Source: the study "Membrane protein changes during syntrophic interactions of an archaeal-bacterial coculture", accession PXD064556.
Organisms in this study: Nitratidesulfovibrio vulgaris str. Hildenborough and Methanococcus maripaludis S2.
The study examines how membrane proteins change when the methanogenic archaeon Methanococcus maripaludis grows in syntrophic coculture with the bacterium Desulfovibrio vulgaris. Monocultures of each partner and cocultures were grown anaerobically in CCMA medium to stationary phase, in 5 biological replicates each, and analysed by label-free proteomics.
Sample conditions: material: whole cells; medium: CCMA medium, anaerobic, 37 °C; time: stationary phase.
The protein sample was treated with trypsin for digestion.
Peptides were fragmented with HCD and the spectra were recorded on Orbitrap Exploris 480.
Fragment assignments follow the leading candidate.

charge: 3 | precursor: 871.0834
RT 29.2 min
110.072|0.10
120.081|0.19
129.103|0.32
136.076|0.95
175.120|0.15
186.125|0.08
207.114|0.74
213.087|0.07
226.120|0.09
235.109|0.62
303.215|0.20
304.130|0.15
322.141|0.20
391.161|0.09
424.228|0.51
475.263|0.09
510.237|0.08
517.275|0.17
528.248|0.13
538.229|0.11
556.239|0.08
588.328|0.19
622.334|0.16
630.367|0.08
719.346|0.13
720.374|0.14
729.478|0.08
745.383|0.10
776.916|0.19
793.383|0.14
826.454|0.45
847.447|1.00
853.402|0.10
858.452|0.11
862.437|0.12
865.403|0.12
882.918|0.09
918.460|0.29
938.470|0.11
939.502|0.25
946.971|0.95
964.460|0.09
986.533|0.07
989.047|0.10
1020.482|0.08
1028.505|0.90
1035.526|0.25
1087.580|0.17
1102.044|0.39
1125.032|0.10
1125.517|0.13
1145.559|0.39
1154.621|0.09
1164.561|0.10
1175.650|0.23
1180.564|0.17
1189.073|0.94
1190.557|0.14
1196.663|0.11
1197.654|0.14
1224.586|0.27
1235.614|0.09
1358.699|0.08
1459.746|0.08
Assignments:
y2 +RK	303.215
y4 +GD	475.263
y5 +F	622.334
y7 +PQ	847.447
y7++	424.228
y9 +ST	1035.526
y10 +E	1164.561
y11 +A	1235.614
y16++	918.460
y17++ +G	946.971
y18++ +Y	1028.505
y19++ +F	1102.044
y20++ +S	1145.559
y21++ +S	1189.073
y22++ +A	1224.586
b2 +YA	235.109
b3 +S	322.141
b5 +SF	556.239
y1-H2O	129.103
y17-NH3++	938.470
y21-NH3++	1180.564
b3-H2O	304.130
b4-H2O	391.161
b5-H2O	538.229
a2	207.114
a5	528.248
parent-NH3+++	865.403
int PQ	226.120
imm(F)	120.081
imm(Y)	136.076
Hits:
* YASSFYGPFREAAESTPQFGDRK	near certain, 99%
Chemical formula: C118H167N31O37; Monoisotopic mass: 2610.2139 Da; Matched intensity: 70%; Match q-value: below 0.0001; Protein: Delta-aminolevulinic acid dehydratase (hemB, Q72DS3); Residues: 201-223; Organism: Nitratidesulfovibrio vulgaris; Order not fixed by the main ion series: P8-A12, S15-T16, P17-Q18, G20-D21, R22-K23
Apparently also in the isolation window: AVITGDVTQIDLPTSGR, charge 2, m/z 871.97; its peaks: y1 175.120, y5 517.275, y7 745.383, y9 986.533, y10 1087.580, y13 1358.699, y14 1459.746